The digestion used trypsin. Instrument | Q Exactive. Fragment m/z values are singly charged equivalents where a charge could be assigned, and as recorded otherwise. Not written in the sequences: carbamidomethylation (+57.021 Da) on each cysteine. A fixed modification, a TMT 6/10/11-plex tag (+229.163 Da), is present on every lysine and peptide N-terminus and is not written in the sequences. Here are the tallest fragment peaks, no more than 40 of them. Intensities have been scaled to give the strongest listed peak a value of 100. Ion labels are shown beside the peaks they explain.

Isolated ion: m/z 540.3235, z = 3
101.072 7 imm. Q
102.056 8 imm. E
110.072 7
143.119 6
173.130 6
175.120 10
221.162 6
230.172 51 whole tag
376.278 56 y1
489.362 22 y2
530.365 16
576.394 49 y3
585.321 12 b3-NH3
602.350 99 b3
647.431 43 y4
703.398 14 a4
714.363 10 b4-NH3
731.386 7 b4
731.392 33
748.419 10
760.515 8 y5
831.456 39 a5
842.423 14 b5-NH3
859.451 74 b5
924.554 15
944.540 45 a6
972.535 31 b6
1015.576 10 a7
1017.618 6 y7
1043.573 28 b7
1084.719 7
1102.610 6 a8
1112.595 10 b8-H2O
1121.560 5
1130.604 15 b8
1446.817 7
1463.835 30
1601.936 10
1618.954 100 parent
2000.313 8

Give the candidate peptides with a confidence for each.
RTDEQLASLK
Match confidence: 99%

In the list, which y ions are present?
y1, y2, y3, y4, y5 and y7.

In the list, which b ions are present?
b3, b4, b5, b6, b7 and b8.

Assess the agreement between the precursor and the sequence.
Computed m/z 540.3225, giving +1.9 ppm error.